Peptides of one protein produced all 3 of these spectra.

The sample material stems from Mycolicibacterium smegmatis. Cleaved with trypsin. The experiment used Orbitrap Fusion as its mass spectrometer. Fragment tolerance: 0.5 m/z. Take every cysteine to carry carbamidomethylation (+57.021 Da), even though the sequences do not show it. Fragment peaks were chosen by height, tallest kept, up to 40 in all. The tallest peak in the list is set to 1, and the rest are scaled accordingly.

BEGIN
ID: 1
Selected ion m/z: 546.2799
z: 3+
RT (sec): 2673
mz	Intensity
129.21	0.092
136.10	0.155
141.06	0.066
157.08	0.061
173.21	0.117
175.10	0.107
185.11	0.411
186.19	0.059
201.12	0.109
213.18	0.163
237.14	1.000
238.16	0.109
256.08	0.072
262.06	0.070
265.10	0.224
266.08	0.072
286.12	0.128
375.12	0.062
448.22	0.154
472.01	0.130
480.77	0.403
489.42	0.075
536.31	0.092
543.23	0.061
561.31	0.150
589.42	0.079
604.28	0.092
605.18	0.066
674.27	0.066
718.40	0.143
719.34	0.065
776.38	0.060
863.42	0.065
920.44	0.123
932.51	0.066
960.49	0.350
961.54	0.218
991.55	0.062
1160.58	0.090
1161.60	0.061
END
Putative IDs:
#1 TYVIAEPCVDVKDK (prob. 0.99)
Fragment annotation:
262.06  y2
489.42  y4
604.28  y5
863.42  y7
960.49  y8
480.77  y8^2
1160.58  y10
265.10  b2
129.21  y1-H2O
536.31  y9-H2O^2
237.14  a2
136.10  imm(Y)
961.54  y8 isotope
1161.60  y10 isotope

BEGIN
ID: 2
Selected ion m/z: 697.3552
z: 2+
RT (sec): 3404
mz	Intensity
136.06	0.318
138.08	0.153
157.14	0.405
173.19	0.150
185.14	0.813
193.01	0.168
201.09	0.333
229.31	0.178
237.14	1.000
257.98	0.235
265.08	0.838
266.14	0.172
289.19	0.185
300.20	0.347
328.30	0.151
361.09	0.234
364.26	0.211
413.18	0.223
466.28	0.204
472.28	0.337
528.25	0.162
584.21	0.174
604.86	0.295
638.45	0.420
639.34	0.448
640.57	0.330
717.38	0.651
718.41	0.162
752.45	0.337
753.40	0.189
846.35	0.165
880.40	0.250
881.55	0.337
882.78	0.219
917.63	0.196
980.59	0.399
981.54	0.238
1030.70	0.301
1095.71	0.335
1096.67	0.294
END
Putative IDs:
#1 TYVIAEPCVDVK (prob. 0.99)
Fragment annotation:
361.09  y3
717.38  y6
846.35  y7
917.63  y8
1030.70  y9
265.08  b2
364.26  b3
237.14  a2
136.06  imm(Y)
718.41  y6 isotope

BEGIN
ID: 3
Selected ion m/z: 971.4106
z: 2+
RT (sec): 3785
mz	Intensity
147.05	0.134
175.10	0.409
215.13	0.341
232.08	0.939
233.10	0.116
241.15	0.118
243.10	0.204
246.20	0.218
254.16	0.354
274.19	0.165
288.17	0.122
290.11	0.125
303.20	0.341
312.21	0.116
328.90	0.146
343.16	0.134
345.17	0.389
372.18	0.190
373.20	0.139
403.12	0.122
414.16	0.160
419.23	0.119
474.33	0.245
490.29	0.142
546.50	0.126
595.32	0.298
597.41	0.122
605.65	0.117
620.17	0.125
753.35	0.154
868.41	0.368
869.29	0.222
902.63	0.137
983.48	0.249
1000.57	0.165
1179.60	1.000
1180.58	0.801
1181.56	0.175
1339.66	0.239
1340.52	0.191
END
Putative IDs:
#1 ACIEECPVDCIYEGAR (prob. 0.99)
Fragment annotation:
175.10  y1
246.20  y2
303.20  y3
595.32  y5
868.41  y7
983.48  y8
1179.60  y10
1339.66  y11
232.08  b2
345.17  b3
474.33  b4
414.16  y4-H2O
869.29  y7 isotope
1180.58  y10 isotope
1340.52  y11 isotope

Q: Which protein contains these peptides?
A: Ferredoxin (MSMEG_5122, A0R2I1).

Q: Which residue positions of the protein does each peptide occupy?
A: TYVIAEPCVDVK (2-13), TYVIAEPCVDVKDK (2-15), ACIEECPVDCIYEGAR (16-31).

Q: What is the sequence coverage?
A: 30 of 107 residues, which is 28%.